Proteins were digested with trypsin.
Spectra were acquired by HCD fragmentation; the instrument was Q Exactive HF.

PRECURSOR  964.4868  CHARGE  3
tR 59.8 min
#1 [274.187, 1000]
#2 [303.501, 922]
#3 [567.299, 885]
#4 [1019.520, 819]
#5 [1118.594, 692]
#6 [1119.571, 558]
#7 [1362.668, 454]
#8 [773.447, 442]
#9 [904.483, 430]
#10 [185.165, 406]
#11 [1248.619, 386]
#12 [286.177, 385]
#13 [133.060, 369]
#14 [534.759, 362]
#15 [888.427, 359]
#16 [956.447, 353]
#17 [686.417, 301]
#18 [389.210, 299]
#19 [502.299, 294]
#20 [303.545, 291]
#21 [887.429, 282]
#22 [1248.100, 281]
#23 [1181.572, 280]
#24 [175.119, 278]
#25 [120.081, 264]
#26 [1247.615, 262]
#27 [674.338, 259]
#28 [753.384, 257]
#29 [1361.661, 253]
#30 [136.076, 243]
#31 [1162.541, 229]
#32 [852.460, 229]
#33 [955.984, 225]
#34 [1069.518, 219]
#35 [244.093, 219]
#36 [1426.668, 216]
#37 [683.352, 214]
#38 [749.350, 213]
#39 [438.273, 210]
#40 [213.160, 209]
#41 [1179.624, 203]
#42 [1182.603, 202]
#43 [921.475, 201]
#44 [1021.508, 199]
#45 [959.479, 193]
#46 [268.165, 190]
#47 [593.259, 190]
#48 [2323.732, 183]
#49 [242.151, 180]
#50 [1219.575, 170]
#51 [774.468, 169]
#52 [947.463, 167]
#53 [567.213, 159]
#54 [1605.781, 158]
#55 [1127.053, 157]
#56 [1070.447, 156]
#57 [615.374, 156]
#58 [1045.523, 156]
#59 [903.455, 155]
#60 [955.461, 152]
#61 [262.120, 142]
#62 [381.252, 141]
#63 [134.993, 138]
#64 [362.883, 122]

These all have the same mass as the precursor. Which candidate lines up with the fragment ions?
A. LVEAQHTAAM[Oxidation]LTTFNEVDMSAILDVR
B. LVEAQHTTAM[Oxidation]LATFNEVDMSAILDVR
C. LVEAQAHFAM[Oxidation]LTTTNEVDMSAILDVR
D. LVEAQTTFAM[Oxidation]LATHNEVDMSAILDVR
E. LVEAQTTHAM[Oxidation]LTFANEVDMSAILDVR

Answer: A
How many b and y ions match? 17 for A, 14 for B, 14 for C, 14 for D and 14 for E.

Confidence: near certain
Marked peaks: 120.081 immonium F | 175.119 y1 | 185.165 a2 | 213.160 b2 | 274.187 y2 | 389.210 y3 | 502.299 y4 | 534.759 b10^2 | 615.374 y5 | 683.352 b13-18^2 | 686.417 y6 | 773.447 y7 | 887.429 b16^2 | 903.455 b9-18 | 904.483 y8 | 921.475 b9 | 1019.520 y9 | 1021.508 y18^2 | 1118.594 y10 | 1247.615 y11 | 1248.619 y11+i | 1361.661 y12